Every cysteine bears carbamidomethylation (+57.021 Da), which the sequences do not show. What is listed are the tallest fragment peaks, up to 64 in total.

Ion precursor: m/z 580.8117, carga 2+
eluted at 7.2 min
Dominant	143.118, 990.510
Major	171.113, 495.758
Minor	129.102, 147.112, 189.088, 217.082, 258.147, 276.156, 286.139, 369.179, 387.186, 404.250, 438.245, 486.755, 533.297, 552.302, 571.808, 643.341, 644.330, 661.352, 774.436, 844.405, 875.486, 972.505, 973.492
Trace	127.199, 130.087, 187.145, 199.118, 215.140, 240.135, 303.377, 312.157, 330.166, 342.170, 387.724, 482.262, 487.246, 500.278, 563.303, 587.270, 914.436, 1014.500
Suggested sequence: GIDTLQEKEK
Reliability: 99%
Matched intensity: 95% | Bonds covered: 9 of 9 | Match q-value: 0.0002 | Order not fixed by the main ion series: none
Assignments: 129.10 -> y1-H2O; 130.09 -> y1-NH3; 143.12 -> a2; 147.11 -> y1; 171.11 -> b2; 187.15 -> TL-CO internal; 189.09 -> DT-CO internal; 215.14 -> TL internal; 217.08 -> DT internal; 258.15 -> a3; 276.16 -> y2; 286.14 -> b3; 312.16 -> IDT-H2O internal; 330.17 -> IDT internal; 369.18 -> b4-H2O; 387.19 -> b4; 387.72 -> y6^2; 404.25 -> y3; 438.25 -> y7^2; 482.26 -> b5-H2O; 486.76 -> y8-H2O^2; 487.25 -> y8-NH3^2; 495.76 -> y8^2; 500.28 -> b5; 533.30 -> y4; 552.30 -> y9^2; 571.81 -> precursor-H2O^2; 643.34 -> y5-H2O; 644.33 -> y5-NH3; 661.35 -> y5; 774.44 -> y6; 875.49 -> y7; 972.51 -> y8-H2O; 973.49 -> y8-NH3; 990.51 -> y8; 1014.50 -> b9

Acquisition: Digestion was done with trypsin. Which fragmentation method? HCD.